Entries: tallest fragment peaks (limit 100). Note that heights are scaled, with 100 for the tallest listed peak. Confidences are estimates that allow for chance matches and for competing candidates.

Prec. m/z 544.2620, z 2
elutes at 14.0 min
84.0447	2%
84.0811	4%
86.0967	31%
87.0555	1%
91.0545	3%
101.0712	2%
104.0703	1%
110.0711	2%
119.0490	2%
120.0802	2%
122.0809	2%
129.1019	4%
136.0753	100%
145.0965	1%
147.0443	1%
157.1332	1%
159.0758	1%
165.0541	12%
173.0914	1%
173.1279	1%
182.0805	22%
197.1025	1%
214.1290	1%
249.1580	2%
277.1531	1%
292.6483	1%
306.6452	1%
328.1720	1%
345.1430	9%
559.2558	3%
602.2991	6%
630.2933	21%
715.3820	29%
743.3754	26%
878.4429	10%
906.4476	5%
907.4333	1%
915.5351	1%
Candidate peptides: {"GRNSGSALYY": 0.99}
Molecular formula: C47H70N14O16; Calculated monoisotopic mass: 1086.5094 Da; Matched intensity: 86%; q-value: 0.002; Source protein: DENN domain-containing protein 2C (DENND2C, Q68D51); Location: 293-302; Organism: Homo sapiens; Observed mass: 1086.509 Da; Order taken from the database: G1-R2, S4-S6
Fragment matches: 136.0753: imm. Y; 86.0967: imm. L/I; 715.3820: a8; 743.3754: b8; 182.0805: y1; 630.2933: b7; 878.4429: a9; 345.1430: y2; 602.2991: a7; 906.4476: b9; 559.2558: b6; 249.1580: int LY-CO; 159.0758: int SA; 197.1025: b2-NH3; 328.1720: b3; 214.1290: b2; 306.6452: b7-H2O(2+); 87.0555: imm. N; 277.1531: int LY

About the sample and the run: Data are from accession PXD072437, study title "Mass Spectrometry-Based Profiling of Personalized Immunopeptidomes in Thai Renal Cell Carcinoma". Sample organism: Homo sapiens. Tissue pulverised and lysed; HLA class I complexes immunopurified with W6/32 antibody on Protein G; peptides eluted in 10% acetic acid; offline RP-HPLC into 11 pooled fractions; nano LC-MS/MS on Q Exactive, label-free. Sample conditions: material: kidney tumour tissue; clinical group: renal cell carcinoma; extract: HLA class I immunopeptides (W6/32 immunoprecipitation); fraction: 1. Measurement was carried out with no protease digestion. Spectra from Q Exactive HF.